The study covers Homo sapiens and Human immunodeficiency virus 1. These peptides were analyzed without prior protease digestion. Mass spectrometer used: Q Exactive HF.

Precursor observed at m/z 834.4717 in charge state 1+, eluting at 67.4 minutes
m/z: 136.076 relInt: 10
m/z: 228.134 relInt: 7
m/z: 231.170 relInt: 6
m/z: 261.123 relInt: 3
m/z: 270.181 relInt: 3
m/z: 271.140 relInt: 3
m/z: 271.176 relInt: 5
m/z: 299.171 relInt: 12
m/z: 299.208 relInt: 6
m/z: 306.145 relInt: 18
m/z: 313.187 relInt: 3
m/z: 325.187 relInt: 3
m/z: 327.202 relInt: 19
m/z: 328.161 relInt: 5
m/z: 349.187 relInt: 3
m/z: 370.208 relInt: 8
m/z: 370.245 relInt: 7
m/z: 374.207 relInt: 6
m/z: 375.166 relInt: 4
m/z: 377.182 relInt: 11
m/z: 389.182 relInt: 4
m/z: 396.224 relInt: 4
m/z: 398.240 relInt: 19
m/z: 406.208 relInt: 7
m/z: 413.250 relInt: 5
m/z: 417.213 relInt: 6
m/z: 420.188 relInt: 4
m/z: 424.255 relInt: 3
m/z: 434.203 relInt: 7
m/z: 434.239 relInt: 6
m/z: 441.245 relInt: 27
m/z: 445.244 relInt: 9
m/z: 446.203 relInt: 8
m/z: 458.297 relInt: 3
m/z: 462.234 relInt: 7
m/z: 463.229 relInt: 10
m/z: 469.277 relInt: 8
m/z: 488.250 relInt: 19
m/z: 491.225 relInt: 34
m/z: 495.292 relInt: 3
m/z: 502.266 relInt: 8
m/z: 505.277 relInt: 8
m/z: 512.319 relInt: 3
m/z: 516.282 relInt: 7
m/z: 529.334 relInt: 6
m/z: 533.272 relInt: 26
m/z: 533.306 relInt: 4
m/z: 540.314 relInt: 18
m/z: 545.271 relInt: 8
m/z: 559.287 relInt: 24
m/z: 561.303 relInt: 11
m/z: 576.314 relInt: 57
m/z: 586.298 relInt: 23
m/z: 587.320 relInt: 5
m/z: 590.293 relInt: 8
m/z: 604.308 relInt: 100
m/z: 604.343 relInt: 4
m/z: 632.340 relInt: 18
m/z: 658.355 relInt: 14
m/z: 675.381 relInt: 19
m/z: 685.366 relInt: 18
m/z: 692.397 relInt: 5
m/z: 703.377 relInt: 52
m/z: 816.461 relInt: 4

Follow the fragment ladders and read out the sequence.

The neutral mass is 833.464 Da for the 1+ precursor at m/z 834.4717.

With water plus a proton (19.018) as the starting point, the y ladder from the C-terminus reads:
y2 231.170: +212.152 = a gap that may be L/I + V (this step gives no order)
y? 458.297: +227.127 = a gap that may be A + R, or L/I + N, or Q + V (this step gives no order)
y? 529.334: +71.037 = A
y? 692.397: +163.063 = Y
Beyond the last y ion, up to the whole peptide (MH+): 142.07 = maybe A + A

b fragments, read from the N-terminus, starting with one proton (1.007):
b? 306.145: +305.138 = residues left unassigned
b? 377.182: +71.037 = A
b? 434.203: +57.021 = G
b? 491.225: +57.022 = G
b? 604.308: +113.083 = L/I
b? 703.377: +99.069 = V
Taking water and the last b ion from MH+ leaves 113.08 = L/I

Together the steps give <142.07>YAGGLVL, with each open stretch written as its mass. L stands for leucine or isoleucine, which have the same mass.

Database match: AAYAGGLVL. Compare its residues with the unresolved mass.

AA accounts for the 142.07 gap (calc. 142.074).
Peptide mass: 833.465 Da (calculated).

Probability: 99%
Assignments: 136.076 imm(Y); 228.134 GGL internal; 231.170 y2; 270.181 GLV internal; 299.171 AGGL internal; 306.145 b3; 327.202 GGLV internal; 349.187 a4; 377.182 b4; 406.208 a5; 434.203 b5; 458.297 y5; 463.229 a6; 491.225 b6; 529.334 y6; 576.314 a7; 586.298 b7-H2O; 604.308 b7; 675.381 a8; 685.366 b8-H2O; 692.397 y7; 703.377 b8; 816.461 parent-H2O